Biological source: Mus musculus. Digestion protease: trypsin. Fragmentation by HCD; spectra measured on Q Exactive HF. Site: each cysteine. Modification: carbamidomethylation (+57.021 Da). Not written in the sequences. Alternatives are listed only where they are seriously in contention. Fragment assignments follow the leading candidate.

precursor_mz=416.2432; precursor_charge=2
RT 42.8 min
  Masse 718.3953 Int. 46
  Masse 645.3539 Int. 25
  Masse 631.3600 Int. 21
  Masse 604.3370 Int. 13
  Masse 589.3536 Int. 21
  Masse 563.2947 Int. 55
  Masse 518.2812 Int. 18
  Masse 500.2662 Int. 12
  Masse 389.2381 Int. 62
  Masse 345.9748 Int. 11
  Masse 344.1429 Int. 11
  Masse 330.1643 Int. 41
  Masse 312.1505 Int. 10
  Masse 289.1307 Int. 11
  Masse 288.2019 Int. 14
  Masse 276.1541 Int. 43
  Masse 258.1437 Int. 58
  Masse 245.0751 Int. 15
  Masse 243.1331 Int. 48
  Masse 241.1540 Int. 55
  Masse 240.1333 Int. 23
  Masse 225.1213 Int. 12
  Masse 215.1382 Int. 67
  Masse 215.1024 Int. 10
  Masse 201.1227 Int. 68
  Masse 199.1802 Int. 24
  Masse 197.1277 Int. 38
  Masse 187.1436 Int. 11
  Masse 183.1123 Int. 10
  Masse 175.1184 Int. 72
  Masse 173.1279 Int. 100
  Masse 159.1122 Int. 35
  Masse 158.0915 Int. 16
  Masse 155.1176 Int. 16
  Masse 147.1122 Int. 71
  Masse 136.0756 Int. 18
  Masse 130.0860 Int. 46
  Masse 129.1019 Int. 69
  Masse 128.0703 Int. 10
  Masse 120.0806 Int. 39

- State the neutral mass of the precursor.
  The m/z less the proton mass (1.00728), all multiplied by 2, is 830.472 Da.

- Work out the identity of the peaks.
  y1: 147.1122
y1-H2O: 129.1019
a2: 215.1382
y3: 389.2381
y2-H2O: 258.1437
b2: 243.1331
y1-NH3: 130.0860
y6: 718.3953
y2: 276.1541
b3: 330.1643
y5: 589.3536
b2-H2O: 225.1213
b3-H2O: 312.1505

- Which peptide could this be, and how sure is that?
  LESLLEK (probable)

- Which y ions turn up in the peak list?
  y1, y2, y3, y5 and y6.

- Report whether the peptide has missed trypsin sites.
  The peptide contains none.

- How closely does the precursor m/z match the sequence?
  By calculation the m/z is 416.2447, which means an error of -3.7 ppm.

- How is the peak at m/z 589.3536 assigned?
  m/z 589.3536 is y5: the last 5 residues (SLLEK), charge 1+.